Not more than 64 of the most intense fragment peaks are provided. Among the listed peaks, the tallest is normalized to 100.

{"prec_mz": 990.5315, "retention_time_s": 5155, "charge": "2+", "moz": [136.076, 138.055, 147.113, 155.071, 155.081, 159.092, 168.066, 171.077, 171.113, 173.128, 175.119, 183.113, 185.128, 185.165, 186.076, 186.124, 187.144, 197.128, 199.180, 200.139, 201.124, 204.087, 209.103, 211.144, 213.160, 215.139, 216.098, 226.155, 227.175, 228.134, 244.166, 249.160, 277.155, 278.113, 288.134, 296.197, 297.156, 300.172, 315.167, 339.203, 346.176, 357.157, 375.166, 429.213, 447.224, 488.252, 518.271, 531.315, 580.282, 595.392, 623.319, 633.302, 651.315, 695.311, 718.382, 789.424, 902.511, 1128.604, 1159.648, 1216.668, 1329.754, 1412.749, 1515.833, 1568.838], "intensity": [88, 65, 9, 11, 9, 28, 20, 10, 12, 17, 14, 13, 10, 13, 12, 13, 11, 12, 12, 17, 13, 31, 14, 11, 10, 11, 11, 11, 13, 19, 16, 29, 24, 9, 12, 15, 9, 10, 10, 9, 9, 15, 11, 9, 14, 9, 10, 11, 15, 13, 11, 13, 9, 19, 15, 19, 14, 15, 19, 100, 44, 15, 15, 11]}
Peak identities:
imm(Y): 136.076
imm(W): 159.092
internal-IG: 171.113
internal-SI-28: 173.128
internal-SI-18: 183.113
internal-LA: 185.128
internal-IL-28: 199.180
internal-SI: 201.124
internal-IL: 227.175
internal-IGG: 228.134
a2: 249.160
b2: 277.155
internal-TW: 288.134
internal-WI: 300.172
internal-IGGS: 315.167
b3-18: 346.176
internal-STW-18: 357.157
internal-STW: 375.166
b4-18: 447.224
internal-STWI: 488.252
y4: 518.271
a5: 623.319
b5-18: 633.302
b5: 651.315
y6: 718.382
y7: 789.424
y8: 902.511
y11: 1159.648
y12: 1216.668
y13: 1329.754
y14: 1515.833
Putative peptide: LYSTWIGGSILASLDTFK[Label:13C(6)15N(2)]
Estimated probability: 0.99
Mass error: -0.5 ppm; Matched intensity: 57%; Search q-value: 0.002; Measured neutral mass: 1979.048 Da

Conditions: Digest: trypsin. The fragmentation method was HCD, and the measurements were made on Q Exactive HF.